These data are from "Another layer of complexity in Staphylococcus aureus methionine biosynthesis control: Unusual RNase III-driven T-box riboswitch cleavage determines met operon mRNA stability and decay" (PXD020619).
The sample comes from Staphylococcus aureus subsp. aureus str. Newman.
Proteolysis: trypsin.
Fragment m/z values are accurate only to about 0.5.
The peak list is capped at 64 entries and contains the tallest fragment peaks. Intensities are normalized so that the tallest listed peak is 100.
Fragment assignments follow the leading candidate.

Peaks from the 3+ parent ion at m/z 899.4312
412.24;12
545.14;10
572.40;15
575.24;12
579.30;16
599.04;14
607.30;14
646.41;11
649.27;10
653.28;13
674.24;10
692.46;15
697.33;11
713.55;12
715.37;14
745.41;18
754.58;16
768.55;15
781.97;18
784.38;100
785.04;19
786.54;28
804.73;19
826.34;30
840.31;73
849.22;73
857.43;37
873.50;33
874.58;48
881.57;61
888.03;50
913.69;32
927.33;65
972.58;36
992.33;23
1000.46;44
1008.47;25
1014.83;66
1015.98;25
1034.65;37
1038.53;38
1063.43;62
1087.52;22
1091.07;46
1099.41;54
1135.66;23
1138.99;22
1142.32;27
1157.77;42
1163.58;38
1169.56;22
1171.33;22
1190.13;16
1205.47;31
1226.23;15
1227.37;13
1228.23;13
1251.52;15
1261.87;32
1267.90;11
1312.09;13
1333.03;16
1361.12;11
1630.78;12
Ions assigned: {"b7-H2O": 697.33, "b7": 715.37, "y13^2": 784.38, "b8-H2O": 826.34, "y14^2": 849.22, "y7": 857.43, "y16^2": 927.33, "b10": 1000.46, "b19^2": 1034.65, "y19^2": 1099.41, "y21-H2O^2": 1169.56, "b22^2": 1205.47, "b23^2": 1261.87}
Potential peptides: {"(-17.03)-QNDSADTEGVEPTYHVLDLQNVLR": "fairly confident, 90%"}
Modifications: cyclisation to pyroglutamate on the N-terminus
Theoretical neutral mass: 2695.2726 Da
Precursor error: -0.3 ppm
Share of listed intensity explained: 31%
Bond coverage: 9 of 23
Organism: Staphylococcus aureus
Neutral mass: 2695.272 Da
Order not shown by the fragments: Q1-A5, D6-T7, G9-V10, P12-L17, D18-L19, Q20-V22